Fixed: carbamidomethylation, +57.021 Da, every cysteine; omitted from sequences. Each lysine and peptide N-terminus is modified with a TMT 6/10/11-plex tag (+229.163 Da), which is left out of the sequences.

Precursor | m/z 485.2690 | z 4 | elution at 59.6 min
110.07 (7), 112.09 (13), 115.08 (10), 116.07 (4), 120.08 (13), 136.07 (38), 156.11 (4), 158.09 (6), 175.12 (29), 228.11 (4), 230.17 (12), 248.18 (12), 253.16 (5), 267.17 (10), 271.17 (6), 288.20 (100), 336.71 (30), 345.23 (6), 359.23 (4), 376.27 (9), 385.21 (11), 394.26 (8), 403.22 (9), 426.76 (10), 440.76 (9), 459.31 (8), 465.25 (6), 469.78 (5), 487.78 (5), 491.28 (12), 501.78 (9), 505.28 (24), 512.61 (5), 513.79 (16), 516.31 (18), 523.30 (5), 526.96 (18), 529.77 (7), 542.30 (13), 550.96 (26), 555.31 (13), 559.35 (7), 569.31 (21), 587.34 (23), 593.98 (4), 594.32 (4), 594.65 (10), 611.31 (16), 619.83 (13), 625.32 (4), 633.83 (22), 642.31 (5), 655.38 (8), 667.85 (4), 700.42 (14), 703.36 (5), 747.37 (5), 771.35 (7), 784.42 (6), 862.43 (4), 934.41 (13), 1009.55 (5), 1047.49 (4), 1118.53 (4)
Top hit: FRALYEQEIRDLR - 99%
PTMs: only the fixed ones
Molecular formula: C84[13C]4H141N24[15N]O24
Error: -11.2 ppm
Matched intensity: 67%
Bonds covered: 10 of 12
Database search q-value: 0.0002
Protein match: Neurofilament light polypeptide (Nefl, P08551)
Protein positions: 135-147
Organism: Mus musculus
What each peak is:
imm(R-NH3) 112.09
imm(F) 120.08
imm(Y) 136.07
y1-NH3 158.09
y1 175.12
whole tag 230.17
b2^2 267.17
y2-NH3 271.17
y2 288.20
y5^2 336.71
b4^2 359.23
y3-H2O 385.21
y3 403.22
b5^2 440.76
y7^2 465.25
b6^2 505.28
b10^3 512.61
b2-NH3 516.31
y8^2 529.77
y4-NH3 542.30
b11^3 550.96
b7^2 569.31
b3-NH3 587.34
y9^2 611.31
b8-NH3^2 625.32
b8^2 633.83
y5-NH3 655.38
y10^2 667.85
b4-NH3 700.42
y11^2 703.36
y6-NH3 784.42
b6 1009.55

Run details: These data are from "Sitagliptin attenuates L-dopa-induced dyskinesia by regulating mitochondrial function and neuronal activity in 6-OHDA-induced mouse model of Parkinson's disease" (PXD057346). Sample organism: Mus musculus. The sample: run type: fraction series; material: striatum; mixed conditions: vehicle + L-dopa and sitagliptin + L-dopa; fraction: fraction 07. The protein sample was treated with trypsin for digestion. Run on Orbitrap Exploris 240, fragmented with HCD.